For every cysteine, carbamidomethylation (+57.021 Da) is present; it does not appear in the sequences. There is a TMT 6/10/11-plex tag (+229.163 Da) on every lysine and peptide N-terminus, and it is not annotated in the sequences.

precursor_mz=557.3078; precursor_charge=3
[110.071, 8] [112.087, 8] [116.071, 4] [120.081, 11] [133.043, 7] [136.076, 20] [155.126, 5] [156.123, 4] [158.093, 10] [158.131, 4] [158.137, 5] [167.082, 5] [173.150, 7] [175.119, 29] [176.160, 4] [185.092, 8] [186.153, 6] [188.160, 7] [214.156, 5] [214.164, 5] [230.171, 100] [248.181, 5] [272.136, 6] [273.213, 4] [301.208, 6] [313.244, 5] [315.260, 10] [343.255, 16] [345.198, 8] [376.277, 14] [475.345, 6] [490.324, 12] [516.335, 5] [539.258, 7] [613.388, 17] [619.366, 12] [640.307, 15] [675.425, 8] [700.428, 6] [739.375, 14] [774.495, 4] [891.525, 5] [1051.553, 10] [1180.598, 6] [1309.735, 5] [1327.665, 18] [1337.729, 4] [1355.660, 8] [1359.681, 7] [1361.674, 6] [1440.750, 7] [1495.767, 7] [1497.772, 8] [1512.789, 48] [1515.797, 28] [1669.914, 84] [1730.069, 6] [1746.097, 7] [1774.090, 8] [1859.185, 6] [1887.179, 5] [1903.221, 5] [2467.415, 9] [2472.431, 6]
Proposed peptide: LFECSNKTGR (almost certain)
Mods: only the fixed ones
Mass error: -0.4 ppm
From protein: Villin-1 (VIL1, P09327)
Residues: 621-630
Neutral mass: 1668.902 Da
Residues whose order the peaks leave open: S5-K7, T8-G9
Explained peaks: y1 at 175.119, y6 at 891.525, y7 at 1051.553, y8 at 1180.598, y9 at 1327.665, b1 at 343.255, b2 at 490.324, b3 at 619.366, b7 at 1337.729, y1-NH3 at 158.093, a1 at 315.260, a7 at 1309.735, parent at 1669.914, imm. R-NH3 at 112.087, imm. F at 120.081, imm. C(cam) at 133.043, intact tag at 230.171

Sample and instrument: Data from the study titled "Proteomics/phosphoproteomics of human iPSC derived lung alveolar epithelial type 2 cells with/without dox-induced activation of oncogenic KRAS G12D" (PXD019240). Sample from Homo sapiens. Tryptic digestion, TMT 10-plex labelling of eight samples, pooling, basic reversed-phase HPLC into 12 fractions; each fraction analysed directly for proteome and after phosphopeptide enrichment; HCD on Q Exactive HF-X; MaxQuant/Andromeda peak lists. Sample details: strain: iPSC line with NKX2-1 GFP and SFTPC tdTomato reporters; material: iPSC-derived alveolar epithelial type 2 cells; genotype: doxycycline-inducible KRAS G12D in AAVS1; extract: whole proteome; tmt mix: doxycycline vs vehicle. Peptides were generated by digestion with trypsin. Instrument: Q Exactive HF-X. Fragment m/z values are singly charged equivalents where a charge could be assigned, and as recorded otherwise.